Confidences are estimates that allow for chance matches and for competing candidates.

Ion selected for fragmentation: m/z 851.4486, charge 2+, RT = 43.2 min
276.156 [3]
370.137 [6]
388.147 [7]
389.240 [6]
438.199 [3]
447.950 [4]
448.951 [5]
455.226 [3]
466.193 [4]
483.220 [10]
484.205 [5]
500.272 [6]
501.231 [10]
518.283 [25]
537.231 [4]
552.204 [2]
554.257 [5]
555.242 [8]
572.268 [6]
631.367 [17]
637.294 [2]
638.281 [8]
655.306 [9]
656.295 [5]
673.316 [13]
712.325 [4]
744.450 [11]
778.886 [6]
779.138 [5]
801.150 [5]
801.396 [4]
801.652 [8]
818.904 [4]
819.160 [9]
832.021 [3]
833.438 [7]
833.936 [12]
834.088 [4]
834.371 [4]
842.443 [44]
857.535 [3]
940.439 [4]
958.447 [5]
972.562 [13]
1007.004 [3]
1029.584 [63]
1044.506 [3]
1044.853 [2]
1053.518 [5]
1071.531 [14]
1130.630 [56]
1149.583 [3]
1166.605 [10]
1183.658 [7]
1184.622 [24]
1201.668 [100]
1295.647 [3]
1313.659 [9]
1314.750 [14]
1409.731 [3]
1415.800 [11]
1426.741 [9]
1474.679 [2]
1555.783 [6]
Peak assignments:
- y(2), 276.16
- y(3), 389.24
- y(4), 518.28
- y(5), 631.37
- y(6), 744.45
- y(7), 857.54
- y(8), 972.56
- y(9), 1029.58
- y(10), 1130.63
- y(11), 1201.67
- y(12), 1314.75
- y(13), 1415.80
- b(4), 388.15
- b(5), 501.23
- b(6), 572.27
- b(7), 673.32
- b(10), 958.45
- b(11), 1071.53
- b(12), 1184.62
- b(13), 1313.66
- b(14), 1426.74
- b(15), 1555.78
- y(4)-H2O, 500.27
- y(11)-H2O, 1183.66
- b(4)-H2O, 370.14
- b(5)-H2O, 483.22
- b(5)-NH3, 484.21
- b(6)-H2O, 554.26
- b(6)-NH3, 555.24
- b(7)-H2O, 655.31
- b(7)-NH3, 656.30
- b(8)-H2O, 712.33
- b(10)-H2O, 940.44
- b(11)-H2O, 1053.52
- b(12)-H2O, 1166.61
- b(13)-H2O, 1295.65
- p-H2O(2+), 842.44
Suggested sequence: NGDTIATGDLLIEIEK
Confidence: 0.99
Also possible: none
Modifications: none
Monoisotopic mass: 1700.8832 Da
Precursor mass error: -0.4 ppm
Cleavages seen: 13 of 15
Protein match: Pyruvate carboxylase (pycA, A0A0H3JRU9)
Location: 1132-1147
Taxon: Staphylococcus aureus
Measured neutral mass: 1700.883 Da
Residues whose order the peaks leave open: N1-D3

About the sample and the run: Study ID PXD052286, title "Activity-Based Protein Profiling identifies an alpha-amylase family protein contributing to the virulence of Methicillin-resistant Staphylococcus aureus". The material is from Staphylococcus aureus. Sample conditions: strain: USA300 JE2; material: cells; medium: tryptic soy agar with 100 mM MgCl2; time: 24 h growth; extract: streptavidin enrichment of probe-labelled proteins. Digestion: trypsin. For these measurements the instrument was LTQ Orbitrap and fragmentation was done by CID.